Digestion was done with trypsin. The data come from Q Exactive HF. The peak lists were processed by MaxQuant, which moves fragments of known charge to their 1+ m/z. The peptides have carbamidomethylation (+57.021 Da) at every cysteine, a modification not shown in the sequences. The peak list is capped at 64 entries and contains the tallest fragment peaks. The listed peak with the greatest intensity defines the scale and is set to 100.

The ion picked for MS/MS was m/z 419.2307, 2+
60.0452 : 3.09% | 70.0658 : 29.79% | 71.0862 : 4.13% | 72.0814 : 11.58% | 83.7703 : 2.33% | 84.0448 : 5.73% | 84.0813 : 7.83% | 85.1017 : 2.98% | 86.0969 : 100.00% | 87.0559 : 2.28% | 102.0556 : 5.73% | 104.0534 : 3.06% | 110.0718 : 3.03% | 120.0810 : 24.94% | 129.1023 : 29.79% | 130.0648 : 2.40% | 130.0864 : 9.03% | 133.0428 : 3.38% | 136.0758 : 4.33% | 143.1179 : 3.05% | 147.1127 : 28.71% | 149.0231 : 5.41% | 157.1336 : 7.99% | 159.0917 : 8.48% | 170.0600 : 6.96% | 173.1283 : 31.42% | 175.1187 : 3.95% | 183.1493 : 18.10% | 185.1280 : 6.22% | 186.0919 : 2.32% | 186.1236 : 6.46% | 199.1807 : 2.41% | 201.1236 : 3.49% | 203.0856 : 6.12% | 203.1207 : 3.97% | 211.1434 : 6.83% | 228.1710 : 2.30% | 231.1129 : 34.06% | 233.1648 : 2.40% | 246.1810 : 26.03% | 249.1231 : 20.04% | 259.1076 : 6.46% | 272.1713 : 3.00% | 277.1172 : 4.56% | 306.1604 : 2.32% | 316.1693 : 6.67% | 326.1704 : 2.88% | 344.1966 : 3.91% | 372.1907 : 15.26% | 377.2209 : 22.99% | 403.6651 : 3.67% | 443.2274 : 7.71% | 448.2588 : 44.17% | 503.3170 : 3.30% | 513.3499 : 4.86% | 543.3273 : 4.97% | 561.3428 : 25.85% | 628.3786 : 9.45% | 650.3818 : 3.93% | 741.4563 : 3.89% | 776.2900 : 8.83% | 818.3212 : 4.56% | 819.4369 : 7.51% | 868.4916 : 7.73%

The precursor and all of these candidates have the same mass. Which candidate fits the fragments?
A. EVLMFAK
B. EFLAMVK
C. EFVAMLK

(B)

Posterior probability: 0.99
What each peak is:
m/z 147.1127: y1
m/z 246.1810: y2
m/z 377.2209: y3
m/z 448.2588: y4
m/z 561.3428: y5
m/z 277.1172: b2
m/z 129.1023: y1-H2O
m/z 130.0864: y1-NH3
m/z 228.1710: y2-H2O
m/z 259.1076: b2-H2O
m/z 372.1907: b3-H2O
m/z 443.2274: b4-H2O
m/z 102.0556: a1
m/z 249.1231: a2
m/z 157.1336: internal LA-CO
m/z 185.1280: internal LA
m/z 203.0856: internal AM
m/z 316.1693: internal LAM
m/z 72.0814: immonium V
m/z 84.0448: immonium E-H2O
m/z 84.0813: immonium K-NH3
m/z 86.0969: immonium L/I
m/z 104.0534: immonium M
m/z 120.0810: immonium F